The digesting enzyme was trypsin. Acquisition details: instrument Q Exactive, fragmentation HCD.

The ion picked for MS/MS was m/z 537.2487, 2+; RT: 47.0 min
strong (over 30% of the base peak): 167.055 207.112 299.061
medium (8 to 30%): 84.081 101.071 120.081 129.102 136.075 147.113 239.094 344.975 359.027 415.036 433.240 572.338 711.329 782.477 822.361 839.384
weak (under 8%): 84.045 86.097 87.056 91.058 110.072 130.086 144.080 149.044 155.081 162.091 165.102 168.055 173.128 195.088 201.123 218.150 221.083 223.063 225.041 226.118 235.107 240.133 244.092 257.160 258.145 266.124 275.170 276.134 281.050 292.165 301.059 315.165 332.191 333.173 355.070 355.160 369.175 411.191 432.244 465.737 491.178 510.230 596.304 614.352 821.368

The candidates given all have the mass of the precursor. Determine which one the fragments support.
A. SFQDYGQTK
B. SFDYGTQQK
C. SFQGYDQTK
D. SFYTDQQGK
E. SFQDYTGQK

E, SFQDYTGQK.

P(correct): 99%
Fragment ions: imm(Q-NH3) = 84.045, imm(K-NH3) = 84.081, imm(Q) = 101.071, imm(F) = 120.081, y1-H2O = 129.102, y1-NH3 = 130.086, imm(Y) = 136.075, y1 = 147.113, a2 = 207.112, b2 = 235.107, y2-H2O = 257.160, y2-NH3 = 258.145, y2 = 275.170, y3-NH3 = 315.165, y3 = 332.191, y7-H2O²⁺ = 411.191, y4 = 433.240, y5 = 596.304, y6 = 711.329, y7-H2O = 821.368, y7-NH3 = 822.361, y7 = 839.384